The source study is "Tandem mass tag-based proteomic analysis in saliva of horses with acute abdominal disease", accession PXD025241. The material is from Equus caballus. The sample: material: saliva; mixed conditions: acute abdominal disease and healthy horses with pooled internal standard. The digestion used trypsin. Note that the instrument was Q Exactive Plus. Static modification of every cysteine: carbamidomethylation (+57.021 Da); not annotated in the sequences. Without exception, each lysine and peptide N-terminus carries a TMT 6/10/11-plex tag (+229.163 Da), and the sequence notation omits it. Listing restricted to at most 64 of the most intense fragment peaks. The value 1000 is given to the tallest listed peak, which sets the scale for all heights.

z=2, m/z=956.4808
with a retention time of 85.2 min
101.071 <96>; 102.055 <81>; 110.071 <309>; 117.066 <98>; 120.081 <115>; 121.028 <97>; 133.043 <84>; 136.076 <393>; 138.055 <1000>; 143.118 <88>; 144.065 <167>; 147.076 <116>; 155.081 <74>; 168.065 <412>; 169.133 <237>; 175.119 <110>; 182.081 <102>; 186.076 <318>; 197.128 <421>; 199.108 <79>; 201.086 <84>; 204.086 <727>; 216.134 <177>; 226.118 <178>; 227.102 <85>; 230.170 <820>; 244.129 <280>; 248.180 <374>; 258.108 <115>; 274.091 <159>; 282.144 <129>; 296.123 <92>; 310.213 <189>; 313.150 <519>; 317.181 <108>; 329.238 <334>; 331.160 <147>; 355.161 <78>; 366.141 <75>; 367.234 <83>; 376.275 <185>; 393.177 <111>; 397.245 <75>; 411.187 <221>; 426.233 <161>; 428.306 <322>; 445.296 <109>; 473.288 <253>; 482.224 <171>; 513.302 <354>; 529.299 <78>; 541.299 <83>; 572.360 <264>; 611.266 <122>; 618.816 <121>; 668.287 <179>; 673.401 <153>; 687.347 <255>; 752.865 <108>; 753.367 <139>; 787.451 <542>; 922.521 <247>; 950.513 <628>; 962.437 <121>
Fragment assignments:
182.081: y1 +Y
962.437: y9
473.288: b3 +SGV
572.360: b4 +V
673.401: b5 +T
787.451: b6 +N
950.513: b7 +Y
445.296: a3
922.521: a7
102.055: imm. E
136.076: imm. Y
230.170: whole tag
Top candidate: SGVVTNYPPSEAEGLY
How sure: about even, 60%
Alternative assignments: none of these (about even, 40%)
Precursor neutral mass: 1910.947 Da